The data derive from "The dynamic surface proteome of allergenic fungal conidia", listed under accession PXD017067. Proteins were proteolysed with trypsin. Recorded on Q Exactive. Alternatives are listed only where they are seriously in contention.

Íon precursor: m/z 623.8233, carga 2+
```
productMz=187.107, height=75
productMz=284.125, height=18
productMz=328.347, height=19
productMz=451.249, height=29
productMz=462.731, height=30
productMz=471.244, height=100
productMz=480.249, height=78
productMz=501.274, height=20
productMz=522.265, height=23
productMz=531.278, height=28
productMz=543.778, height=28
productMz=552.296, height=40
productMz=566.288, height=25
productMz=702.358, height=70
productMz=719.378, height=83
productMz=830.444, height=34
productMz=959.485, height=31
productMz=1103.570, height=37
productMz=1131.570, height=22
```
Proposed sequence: SGSLRSNKETAP - 99%
Chemical formula: C50H87N17O20; Theoretical neutral mass: 1245.6313 Da; Precursor mass error: +0.6 ppm; Bonds covered: 6 of 11; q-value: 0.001; From protein: Actin cortical patch protein Sur7, putative (AFUA_2G02310, Q4WIC7); Position in protein: 228-239
Explained peaks: 187.107 y2, 471.244 b9-H2O++, 480.249 b9++, 501.274 b5, 566.288 b11++, 702.358 b7, 830.444 b8, 959.485 b9, 1103.570 a11, 1131.570 b11